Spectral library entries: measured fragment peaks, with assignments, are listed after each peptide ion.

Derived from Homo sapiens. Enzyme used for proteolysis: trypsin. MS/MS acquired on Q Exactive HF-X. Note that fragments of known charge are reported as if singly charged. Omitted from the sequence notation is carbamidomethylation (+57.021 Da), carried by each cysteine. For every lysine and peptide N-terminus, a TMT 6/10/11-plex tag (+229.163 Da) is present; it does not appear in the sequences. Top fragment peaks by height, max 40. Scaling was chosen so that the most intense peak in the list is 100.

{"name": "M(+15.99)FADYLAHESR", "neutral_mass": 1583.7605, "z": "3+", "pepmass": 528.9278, "peakList": [[110.072,18,"Imm-H"],[120.081,18,"Imm-F"],[136.076,32,"Imm-Y"],[155.126,6],[156.124,5],[157.134,7],[173.150,8],[175.119,16,"y_1"],[186.154,7],[188.160,7],[209.104,5],[214.456,8],[230.171,100,"whole tag"],[262.152,12,"y_2"],[272.172,7],[301.244,5],[376.277,23],[391.194,7,"y_3"],[546.273,9],[599.291,12,"y_5"],[646.342,25,"b_4-CH4SO"],[657.470,5],[710.339,10,"b_4"],[733.536,6],[787.547,7],[809.406,5,"b_5-CH4SO"],[815.541,20],[1001.641,7],[1102.690,5],[1265.755,6],[1411.895,6],[1485.956,11],[1797.126,17],[1800.021,11],[1802.142,14],[1805.040,8],[1885.122,5],[1955.250,46],[1956.156,12],[1959.167,22]]}
Estimated confidence: secure

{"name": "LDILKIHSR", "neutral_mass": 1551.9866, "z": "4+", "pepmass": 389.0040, "peakList": [[110.072,30,"Imm-H"],[112.087,2,"Imm-R-NH3"],[158.093,4,"y_1-NH3"],[175.120,20,"y_1"],[200.109,10,"y_3++"],[223.064,4],[225.044,2],[225.099,4,"int(HS)"],[230.171,76,"whole tag"],[237.007,2],[245.125,3,"y_2-NH3"],[248.182,3],[251.151,6,"int(IH)"],[254.972,5],[262.152,19,"y_2"],[313.245,4],[315.261,6,"a_1"],[330.271,4],[343.255,13,"b_1"],[364.174,2],[381.200,2,"y_3-H2O"],[382.185,7,"y_3-NH3"],[386.262,7],[386.297,3],[399.211,30,"y_3"],[443.356,3,"int(LK-CO)"],[458.283,100,"b_2"],[471.351,7,"int(LK)"],[512.296,13,"y_4"],[543.372,8,"a_3"],[571.367,35,"b_3"],[684.452,3,"b_4"],[701.478,2],[712.427,3],[715.437,2],[869.554,41,"y_5"],[982.639,28,"y_6"],[1013.716,15,"a_5"],[1041.711,36,"b_5"],[1126.800,5]]}
Estimated confidence: secure

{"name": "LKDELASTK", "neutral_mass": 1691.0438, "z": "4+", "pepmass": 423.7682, "peakList": [[102.055,3,"Imm-E"],[110.071,4],[116.071,2],[120.081,3],[136.076,2],[143.082,2],[175.119,4],[230.171,23,"whole tag"],[248.181,2],[315.260,2,"a_1"],[343.255,3,"b_1"],[372.282,2],[376.277,33,"y_1"],[410.297,3],[458.798,14],[472.796,48,"b_4++"],[477.324,15,"y_2"],[487.309,3],[528.336,19],[546.347,3,"y_3-H2O"],[564.357,12,"y_3"],[617.384,2,"y_4-H2O"],[635.394,3,"y_4"],[658.416,6],[672.519,3,"a_2"],[700.514,9,"b_2"],[717.542,2],[744.559,3],[759.464,2],[787.458,7],[815.541,100,"b_3"],[872.548,3],[917.591,19],[945.587,82],[1029.673,28,"a_5"],[1057.669,33,"b_5"],[1101.714,4],[1129.711,13],[1197.731,4,"b_7-H2O"],[1270.792,3]]}
Estimated confidence: secure